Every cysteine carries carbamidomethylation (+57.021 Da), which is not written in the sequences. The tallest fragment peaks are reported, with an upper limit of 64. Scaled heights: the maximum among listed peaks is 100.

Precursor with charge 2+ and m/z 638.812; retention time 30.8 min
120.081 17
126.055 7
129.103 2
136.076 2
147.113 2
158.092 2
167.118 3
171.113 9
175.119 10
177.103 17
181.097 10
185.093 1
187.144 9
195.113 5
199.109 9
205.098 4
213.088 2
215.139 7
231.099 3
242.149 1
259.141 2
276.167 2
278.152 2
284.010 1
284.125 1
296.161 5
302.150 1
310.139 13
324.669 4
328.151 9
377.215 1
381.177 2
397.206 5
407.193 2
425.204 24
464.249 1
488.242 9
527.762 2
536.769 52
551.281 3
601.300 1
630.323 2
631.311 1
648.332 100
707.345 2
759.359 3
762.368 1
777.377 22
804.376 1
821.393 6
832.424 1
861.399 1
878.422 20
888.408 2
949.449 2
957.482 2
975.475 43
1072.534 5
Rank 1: GFPPTEPSSTTR
ID confidence: 99%
PTMs: none | Chemical formula: C55H85N15O20 | Theoretical neutral mass: 1275.6095 Da | Bond coverage: 10 of 11 | Protein: DNA polymerase epsilon subunit 2 (POLE2, P56282) | Neutral mass: 1275.609 Da | Order not shown by the fragments: G1-F2
Annotation: imm(F) 120.08; y1-NH3 158.09; int. PP-CO 167.12; int. PT-CO 171.11; y1 175.12; a2 177.10; int. PT-H2O 181.10; int. PS 185.09; int. PP 195.11; int. PT 199.11; b2 205.10; int. TE-H2O 213.09; int. TE 231.10; y2-NH3 259.14; y2 276.17; int. PPT-H2O 278.15; int. PPT 296.16; b3 302.15; int. PTE-H2O 310.14; y6²⁺ 324.67; int. PTE 328.15; y3 377.22; int. PPTE 425.20; y4 464.25; y9²⁺ 488.24; y10-H2O²⁺ 527.76; y10²⁺ 536.77; y5 551.28; y11-H2O²⁺ 601.30; y6-H2O 630.32; y6-NH3 631.31; y6 648.33; y7-H2O 759.36; y7 777.38; y8-NH3 861.40; y8 878.42; y9 975.48; y10 1072.53

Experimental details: In terms of species, the sample is from Homo sapiens. Spectra were acquired by HCD fragmentation.